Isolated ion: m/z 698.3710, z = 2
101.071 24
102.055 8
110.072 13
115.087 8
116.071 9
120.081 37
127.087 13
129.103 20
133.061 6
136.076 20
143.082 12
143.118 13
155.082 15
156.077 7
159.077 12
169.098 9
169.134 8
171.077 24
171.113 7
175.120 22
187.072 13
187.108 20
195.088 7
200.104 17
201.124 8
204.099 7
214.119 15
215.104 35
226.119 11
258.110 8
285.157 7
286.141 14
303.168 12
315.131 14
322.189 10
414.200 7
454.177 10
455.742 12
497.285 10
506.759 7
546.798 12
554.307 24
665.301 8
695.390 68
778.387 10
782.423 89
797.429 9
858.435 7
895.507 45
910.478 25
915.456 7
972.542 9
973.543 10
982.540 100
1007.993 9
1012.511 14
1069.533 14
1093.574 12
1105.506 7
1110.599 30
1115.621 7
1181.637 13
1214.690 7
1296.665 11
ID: VN[Deamidated]AQSLSPYLFR
ID confidence: 99%
Other contenders: none close
Mods: deamidation on N2
Monoisotopic mass: 1394.7194 Da
Bonds covered: 9 of 11
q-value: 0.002
Annotated peaks: 982.540 = y8+, 782.423 = y6+, 695.390 = y5+, 895.507 = y7+, 120.081 = imm. F, 215.104 = b2+, 1110.599 = y9+, 101.071 = imm. Q, 175.120 = y1+, 136.076 = imm. Y, 187.108 = a2+, 200.104 = int. AQ, 315.131 = int. N[Deamidated]AQ, 286.141 = b3+, 1181.637 = y10+, 187.072 = int. N[Deamidated]A, 546.798 = y9-H2O++, 159.077 = int. N[Deamidated]A-CO, 1093.574 = y9-NH3+, 1296.665 = y11+, 322.189 = y2+, 201.124 = int. SL, 414.200 = b4+

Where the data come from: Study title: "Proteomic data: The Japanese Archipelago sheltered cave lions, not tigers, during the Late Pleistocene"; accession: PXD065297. Sample conditions: organism: Panthera tigris; material: bone; setting: modern museum specimen; extract: ammonium bicarbonate extraction, trypsin digestion. Enzyme used for proteolysis: trypsin. The measurements used Orbitrap Exploris 480 as the mass spectrometer and HCD for fragmentation.